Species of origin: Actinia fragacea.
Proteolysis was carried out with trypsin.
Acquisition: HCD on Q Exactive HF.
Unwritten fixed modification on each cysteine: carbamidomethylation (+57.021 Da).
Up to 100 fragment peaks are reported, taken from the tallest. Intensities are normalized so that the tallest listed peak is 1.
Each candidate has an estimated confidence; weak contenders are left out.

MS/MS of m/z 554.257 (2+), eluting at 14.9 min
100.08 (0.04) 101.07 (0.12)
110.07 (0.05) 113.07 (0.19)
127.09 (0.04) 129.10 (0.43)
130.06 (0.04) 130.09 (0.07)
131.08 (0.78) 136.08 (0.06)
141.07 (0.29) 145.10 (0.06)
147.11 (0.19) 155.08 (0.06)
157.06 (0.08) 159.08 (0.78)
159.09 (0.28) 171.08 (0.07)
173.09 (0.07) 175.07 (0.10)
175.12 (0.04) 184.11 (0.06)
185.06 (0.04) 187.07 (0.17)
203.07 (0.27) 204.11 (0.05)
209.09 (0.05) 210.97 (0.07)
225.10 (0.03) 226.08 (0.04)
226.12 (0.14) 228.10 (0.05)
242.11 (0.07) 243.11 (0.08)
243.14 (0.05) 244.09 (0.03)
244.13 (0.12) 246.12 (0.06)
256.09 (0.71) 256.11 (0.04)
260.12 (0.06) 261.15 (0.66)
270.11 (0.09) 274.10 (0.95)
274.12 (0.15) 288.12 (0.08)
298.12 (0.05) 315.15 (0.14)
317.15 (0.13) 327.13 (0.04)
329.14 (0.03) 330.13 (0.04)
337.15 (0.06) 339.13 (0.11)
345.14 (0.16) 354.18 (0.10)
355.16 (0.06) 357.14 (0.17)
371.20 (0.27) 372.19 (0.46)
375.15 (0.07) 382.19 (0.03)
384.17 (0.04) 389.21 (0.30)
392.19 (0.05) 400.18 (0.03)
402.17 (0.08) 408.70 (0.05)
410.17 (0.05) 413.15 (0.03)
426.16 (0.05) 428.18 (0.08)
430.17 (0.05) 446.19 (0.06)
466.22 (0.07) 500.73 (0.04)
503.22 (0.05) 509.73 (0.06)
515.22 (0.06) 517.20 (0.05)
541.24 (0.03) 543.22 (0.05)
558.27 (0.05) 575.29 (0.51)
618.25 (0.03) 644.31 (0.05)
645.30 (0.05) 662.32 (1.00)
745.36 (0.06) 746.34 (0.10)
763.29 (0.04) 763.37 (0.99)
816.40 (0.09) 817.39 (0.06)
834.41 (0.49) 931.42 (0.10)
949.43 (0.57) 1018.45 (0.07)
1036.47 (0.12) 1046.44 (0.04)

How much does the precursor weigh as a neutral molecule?
Multiplying (m/z − 1.00728) by 2 gives a neutral mass of 1106.499 Da.

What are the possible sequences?
ASDATSWQNK
Confidence in the match: firm, 99%
Could also be: none close

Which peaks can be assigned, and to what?
mz,ion
101.07,immonium Q
129.10,y1-H2O
130.09,y1-NH3
131.08,a2
141.07,b2-H2O
145.10,internal AT-CO
147.11,y1
155.08,internal AT-H2O
159.08,b2
159.09,immonium W
173.09,internal AT
175.07,internal SD-CO
185.06,internal SD-H2O
187.07,internal DA
203.07,internal SD
242.11,internal ATS-H2O
243.11,internal QN
243.14,y2-H2O
244.13,y2-NH3
246.12,internal SW-CO
256.09,b3-H2O
256.11,internal SW-H2O
260.12,internal ATS
261.15,y2
270.11,internal DAT-H2O
274.10,b3
274.12,internal SW
288.12,internal DAT
315.15,internal WQ
317.15,a4
327.13,b4-H2O
345.14,b4
371.20,y3-H2O
372.19,y3-NH3
375.15,internal SDAT
382.19,y6++
384.17,internal SWQ-H2O
389.21,y3
402.17,internal SWQ
408.70,y7-H2O++
428.18,b5-H2O
446.19,b5
466.22,y8-H2O++
503.22,internal TSWQ
509.73,y9-H2O++
558.27,y4-NH3
575.29,y4
644.31,y5-H2O
645.30,y5-NH3
662.32,y5
745.36,y6-H2O
746.34,y6-NH3
763.37,y6
816.40,y7-H2O
817.39,y7-NH3
834.41,y7
931.42,y8-H2O
949.43,y8
1018.45,y9-H2O
1036.47,y9

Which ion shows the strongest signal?
At m/z 662.32 the ion is y5, which denotes the last 5 residues (SWQNK), charge 1+.